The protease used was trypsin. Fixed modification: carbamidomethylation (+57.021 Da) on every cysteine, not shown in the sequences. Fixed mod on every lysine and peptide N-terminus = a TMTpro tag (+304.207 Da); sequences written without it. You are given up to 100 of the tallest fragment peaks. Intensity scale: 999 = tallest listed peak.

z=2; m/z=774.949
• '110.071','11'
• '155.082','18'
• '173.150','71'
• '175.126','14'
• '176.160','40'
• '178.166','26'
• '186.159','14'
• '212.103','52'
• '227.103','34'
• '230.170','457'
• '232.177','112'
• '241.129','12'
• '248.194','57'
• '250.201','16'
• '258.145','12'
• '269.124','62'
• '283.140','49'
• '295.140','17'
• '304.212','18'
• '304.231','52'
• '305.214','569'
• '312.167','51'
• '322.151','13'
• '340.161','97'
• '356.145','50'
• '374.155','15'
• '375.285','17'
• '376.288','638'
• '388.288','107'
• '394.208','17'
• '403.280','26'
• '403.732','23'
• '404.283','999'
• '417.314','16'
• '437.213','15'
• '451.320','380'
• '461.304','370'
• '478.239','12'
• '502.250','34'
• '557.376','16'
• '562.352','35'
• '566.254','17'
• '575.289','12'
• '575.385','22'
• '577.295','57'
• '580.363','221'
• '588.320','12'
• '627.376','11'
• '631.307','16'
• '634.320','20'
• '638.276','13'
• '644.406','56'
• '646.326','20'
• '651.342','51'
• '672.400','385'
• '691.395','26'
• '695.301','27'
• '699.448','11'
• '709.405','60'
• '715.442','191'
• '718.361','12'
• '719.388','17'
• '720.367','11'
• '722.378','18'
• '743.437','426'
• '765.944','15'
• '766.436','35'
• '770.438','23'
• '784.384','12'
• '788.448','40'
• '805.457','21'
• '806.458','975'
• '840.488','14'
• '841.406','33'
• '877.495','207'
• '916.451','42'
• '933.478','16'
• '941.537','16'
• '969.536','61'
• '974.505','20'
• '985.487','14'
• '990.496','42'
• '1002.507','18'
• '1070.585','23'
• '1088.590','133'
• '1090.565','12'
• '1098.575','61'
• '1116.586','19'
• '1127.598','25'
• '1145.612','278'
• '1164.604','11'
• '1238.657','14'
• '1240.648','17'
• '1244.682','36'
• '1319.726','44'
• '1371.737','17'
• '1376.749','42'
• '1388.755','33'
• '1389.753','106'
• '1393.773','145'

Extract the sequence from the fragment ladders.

With a charge of 2+, the precursor at m/z 774.949 amounts to 1547.883 Da as a neutral molecule.

Start at 19.018 (water plus a proton) and follow the y series from the C-terminus:
y1 451.320: +432.302 = K(+304.21)
y2 580.363: +129.043 = E
y3 709.405: +129.042 = E
y4 806.458: +97.053 = P
y5 877.495: +71.037 = A
y7 1088.590: +211.095 = a gap that may be N + P (this step gives no order)
y8 1145.612: +57.022 = G
Delta mass, final y ion to intact peptide (MH+): 403.28 = V with the terminal +304.21

b fragments, read from the N-terminus, starting with one proton (1.007):
b1 404.283: +403.276 = V with the terminal +304.21
b2 461.304: +57.021 = G
b4 672.400: +211.096 = a gap that may be N + P (this step gives no order)
b5 743.437: +71.037 = A
b6 840.488: +97.051 = P
b7 969.536: +129.048 = E
b8 1098.575: +129.039 = E
What remains between the final b ion and the whole peptide (MH+, less water)? 432.31 = K(+304.21)

Together the steps give VG<gap 211.096>APEEK, with each open stretch written as its mass.

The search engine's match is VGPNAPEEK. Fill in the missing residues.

211.096 = PN (calculated 211.096)
Peptide mass: 1547.880 Da (calculated).

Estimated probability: 0.99
Assignments:
155.082: int. GP
212.103: int. PN
227.103: int. PE
269.124: int. GPN
283.140: int. PNA
305.214: cleaved tag
340.161: int. GPNA
356.145: int. PEE
376.288: a_1
403.732: y_4(2+)
404.283: b_1
451.320: y_1
461.304: b_2
562.352: y_2-H2O
580.363: y_2
638.276: int. PNAPEE
644.406: a_4
672.400: b_4
691.395: y_3-H2O
709.405: y_3
715.442: a_5
743.437: b_5
765.944: parent-H2O(2+)
766.436: parent-NH3(2+)
788.448: y_4-H2O
806.458: y_4
840.488: b_6
877.495: y_5
941.537: a_7
969.536: b_7
974.505: y_6-NH3
1070.585: y_7-H2O
1088.590: y_7
1098.575: b_8
1127.598: y_8-H2O
1145.612: y_8